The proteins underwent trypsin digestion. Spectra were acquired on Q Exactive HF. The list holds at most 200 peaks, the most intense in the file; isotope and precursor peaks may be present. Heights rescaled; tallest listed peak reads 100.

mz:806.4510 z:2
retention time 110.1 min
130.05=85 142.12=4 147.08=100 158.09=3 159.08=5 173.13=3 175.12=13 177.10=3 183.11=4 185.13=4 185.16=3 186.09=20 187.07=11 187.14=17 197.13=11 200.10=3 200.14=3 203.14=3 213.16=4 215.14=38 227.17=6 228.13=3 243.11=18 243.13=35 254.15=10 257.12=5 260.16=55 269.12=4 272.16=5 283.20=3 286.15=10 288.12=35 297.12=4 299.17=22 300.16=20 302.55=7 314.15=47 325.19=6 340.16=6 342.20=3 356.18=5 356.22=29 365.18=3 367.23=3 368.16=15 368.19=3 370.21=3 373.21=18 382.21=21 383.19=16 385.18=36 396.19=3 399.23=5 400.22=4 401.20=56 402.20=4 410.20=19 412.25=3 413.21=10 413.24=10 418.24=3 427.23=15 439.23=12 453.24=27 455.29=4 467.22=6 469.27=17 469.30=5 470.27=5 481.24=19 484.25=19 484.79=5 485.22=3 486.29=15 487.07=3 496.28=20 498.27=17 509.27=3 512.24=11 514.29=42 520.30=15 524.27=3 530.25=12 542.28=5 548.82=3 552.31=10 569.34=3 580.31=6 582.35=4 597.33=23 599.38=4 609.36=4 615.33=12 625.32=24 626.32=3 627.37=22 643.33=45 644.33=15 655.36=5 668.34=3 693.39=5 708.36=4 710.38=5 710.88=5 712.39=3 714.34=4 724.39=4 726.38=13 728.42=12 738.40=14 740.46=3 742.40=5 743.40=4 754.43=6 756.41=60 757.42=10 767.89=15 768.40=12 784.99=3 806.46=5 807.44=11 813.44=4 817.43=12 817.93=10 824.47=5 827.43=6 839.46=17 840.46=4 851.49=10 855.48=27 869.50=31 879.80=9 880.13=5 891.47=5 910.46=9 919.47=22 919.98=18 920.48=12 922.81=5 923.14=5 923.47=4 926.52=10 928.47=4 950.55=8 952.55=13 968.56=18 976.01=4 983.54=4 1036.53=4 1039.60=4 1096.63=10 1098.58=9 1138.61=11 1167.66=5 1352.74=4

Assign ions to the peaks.
y1 +Q at 147.08 | y2 +L at 260.16 | b2 +IT at 215.14 | b3 +G at 272.16 | b4 +E at 401.20 | b5 +I at 514.29 | b6 +L at 627.37 | b7 +E at 756.41 | b8 +I at 869.50 | b9 +V at 968.56 | b10 +A at 1039.60 | b11 +G at 1096.63 | b12 +A at 1167.66 | b14 +NA at 1352.74 | y1-NH3 at 130.05 | y2-NH3 at 243.13 | y4-H2O at 427.23 | y8-NH3 at 726.38 | y9-NH3 at 839.46 | b2-H2O at 197.13 | b3-H2O at 254.15 | b4-H2O at 383.19 | b5-H2O at 496.28 | b6-H2O at 609.36 | b7-H2O at 738.40 | b8-H2O at 851.49 | b9-H2O at 950.55 | a2 at 187.14 | a4 at 373.21 | a5 at 486.29 | a6 at 599.38 | a7 at 728.42 | internal AN-CO at 158.09 | internal TG at 159.08 | internal AL at 185.13 | internal IV-CO at 185.16 | internal AN at 186.09 | internal GE at 187.07 | internal AGA at 200.10 | internal IV at 213.16 | internal IL at 227.17 | internal VAG at 228.13 | internal GAN at 243.11 | internal ANA at 257.12 | internal TGE at 288.12 | internal NAL at 299.17 | internal GEI at 300.16 | internal AGAN at 314.15 | internal EIV at 342.20 | internal EIL at 356.22 | internal ANAL at 370.21 | internal GEIL at 413.24 | internal LEIV at 455.29 | internal ILEI at 469.30 | b4 M+1 at 402.20 | b7 M+1 at 757.42 | y9-NH3 M+1 at 840.46

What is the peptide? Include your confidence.
ITGEILEIVAGANALQ
ID confidence: almost certain
Other possibilities: none

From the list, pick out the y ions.
y1 and y2.

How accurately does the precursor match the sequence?
The theoretical m/z is 806.4512, which gives an error of -0.3 ppm.

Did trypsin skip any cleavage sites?
None.